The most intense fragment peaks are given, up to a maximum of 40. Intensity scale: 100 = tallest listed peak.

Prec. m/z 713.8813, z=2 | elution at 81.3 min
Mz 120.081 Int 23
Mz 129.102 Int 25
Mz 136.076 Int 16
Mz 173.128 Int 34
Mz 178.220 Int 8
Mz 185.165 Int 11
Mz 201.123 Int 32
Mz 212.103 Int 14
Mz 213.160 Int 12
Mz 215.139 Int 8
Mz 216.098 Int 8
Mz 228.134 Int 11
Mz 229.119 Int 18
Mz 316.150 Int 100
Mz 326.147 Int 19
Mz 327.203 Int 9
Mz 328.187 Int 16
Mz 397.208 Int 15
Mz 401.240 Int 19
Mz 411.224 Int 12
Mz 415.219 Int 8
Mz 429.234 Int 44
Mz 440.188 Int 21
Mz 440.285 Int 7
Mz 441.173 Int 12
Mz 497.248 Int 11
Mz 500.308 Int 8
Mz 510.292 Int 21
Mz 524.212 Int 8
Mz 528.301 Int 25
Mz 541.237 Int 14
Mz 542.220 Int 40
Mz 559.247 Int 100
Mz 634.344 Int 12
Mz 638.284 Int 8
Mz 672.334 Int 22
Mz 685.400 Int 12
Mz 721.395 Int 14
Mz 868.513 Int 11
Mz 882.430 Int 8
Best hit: SIDLVINLPNNNT, very strong
Modified residues: none | Chemical formula: C61H103N17O22 | Calculated monoisotopic mass: 1425.7464 Da | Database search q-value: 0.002 | Protein match: Carbamoyl-phosphate synthase [ammonia], mitochondrial (CPS1, P31327) | Protein positions: 1431-1443 | Protein's organism: Homo sapiens
Peaks accounted for:
Mz 120.081 Int 23 [unassigned]
Mz 129.102 Int 25 [unassigned]
Mz 136.076 Int 16 [unassigned]
Mz 173.128 Int 34 [a2]
Mz 178.220 Int 8 [unassigned]
Mz 185.165 Int 11 [internal LV-CO]
Mz 201.123 Int 32 [b2]
Mz 212.103 Int 14 [internal PN]
Mz 213.160 Int 12 [internal LV]
Mz 215.139 Int 8 [unassigned]
Mz 216.098 Int 8 [y2-H2O]
Mz 228.134 Int 11 [internal IN]
Mz 229.119 Int 18 [internal ID]
Mz 316.150 Int 100 [b3]
Mz 326.147 Int 19 [internal PNN]
Mz 327.203 Int 9 [internal VIN]
Mz 328.187 Int 16 [internal DLV]
Mz 397.208 Int 15 [unassigned]
Mz 401.240 Int 19 [a4]
Mz 411.224 Int 12 [b4-H2O]
Mz 415.219 Int 8 [unassigned]
Mz 429.234 Int 44 [b4]
Mz 440.188 Int 21 [internal PNNN]
Mz 440.285 Int 7 [internal LVIN]
Mz 441.173 Int 12 [unassigned]
Mz 497.248 Int 11 [unassigned]
Mz 500.308 Int 8 [a5]
Mz 510.292 Int 21 [b5-H2O]
Mz 524.212 Int 8 [unassigned]
Mz 528.301 Int 25 [b5]
Mz 541.237 Int 14 [y5-H2O]
Mz 542.220 Int 40 [y5-NH3]
Mz 559.247 Int 100 [y5]
Mz 634.344 Int 12 [unassigned]
Mz 638.284 Int 8 [unassigned]
Mz 672.334 Int 22 [y6]
Mz 685.400 Int 12 [unassigned]
Mz 721.395 Int 14 [unassigned]
Mz 868.513 Int 11 [b8]
Mz 882.430 Int 8 [y8-NH3]

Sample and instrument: The sample material stems from Homo sapiens. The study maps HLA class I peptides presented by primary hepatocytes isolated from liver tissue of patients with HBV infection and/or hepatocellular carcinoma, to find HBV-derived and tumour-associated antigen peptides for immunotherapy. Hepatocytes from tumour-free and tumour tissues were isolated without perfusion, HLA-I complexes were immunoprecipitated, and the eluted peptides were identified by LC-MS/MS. Recorded for this sample: extract: HLA-I bound peptides (immunoprecipitation). The experiment did not involve protease digestion of the sample. Spectra were recorded on Orbitrap Fusion Lumos using HCD fragmentation.